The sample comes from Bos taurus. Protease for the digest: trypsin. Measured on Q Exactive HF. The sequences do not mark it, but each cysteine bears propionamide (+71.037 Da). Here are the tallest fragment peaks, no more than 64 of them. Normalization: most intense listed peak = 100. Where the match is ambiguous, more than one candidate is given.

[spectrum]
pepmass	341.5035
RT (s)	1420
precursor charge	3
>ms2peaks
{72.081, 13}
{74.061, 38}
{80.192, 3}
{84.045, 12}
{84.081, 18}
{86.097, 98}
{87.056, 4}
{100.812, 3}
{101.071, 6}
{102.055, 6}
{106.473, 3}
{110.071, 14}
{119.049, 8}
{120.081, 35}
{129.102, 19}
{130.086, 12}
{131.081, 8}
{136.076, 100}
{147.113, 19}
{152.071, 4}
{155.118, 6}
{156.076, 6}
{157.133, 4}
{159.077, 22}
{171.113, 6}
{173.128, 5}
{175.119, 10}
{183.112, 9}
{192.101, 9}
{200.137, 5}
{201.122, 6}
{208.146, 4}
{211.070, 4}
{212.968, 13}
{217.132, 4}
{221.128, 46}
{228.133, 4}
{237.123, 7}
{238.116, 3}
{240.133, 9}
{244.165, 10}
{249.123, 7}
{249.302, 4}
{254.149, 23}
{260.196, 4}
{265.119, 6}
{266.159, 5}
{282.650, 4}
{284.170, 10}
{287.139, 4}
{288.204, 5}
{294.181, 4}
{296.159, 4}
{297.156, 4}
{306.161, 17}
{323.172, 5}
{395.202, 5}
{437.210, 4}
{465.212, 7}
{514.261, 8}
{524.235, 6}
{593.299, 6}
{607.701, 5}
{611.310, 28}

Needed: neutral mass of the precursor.
1021.489 Da, i.e. (m/z − 1.00728) × 3.

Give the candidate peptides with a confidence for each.
YTFPTEHK (95%)

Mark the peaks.
y1²⁺ (74.06), E-H2O immonium (84.05), K-NH3 immonium (84.08), E immonium (102.06), H immonium (110.07), F immonium (120.08), y1-H2O (129.10), y1-NH3 (130.09), Y immonium (136.08), y1 (147.11), a2 (237.12), y4-NH3²⁺ (249.12), b2 (265.12), y2-H2O (266.16), y2 (284.17), y5-H2O²⁺ (297.16), y5²⁺ (306.16), y3-H2O (395.20), internal-PTEH (465.21), y4 (514.26), y5-H2O (593.30), y5 (611.31)

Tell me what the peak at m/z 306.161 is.
Identity of m/z 306.161: y5²⁺ - the last 5 residues (PTEHK), charge 2+.

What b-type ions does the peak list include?
b2.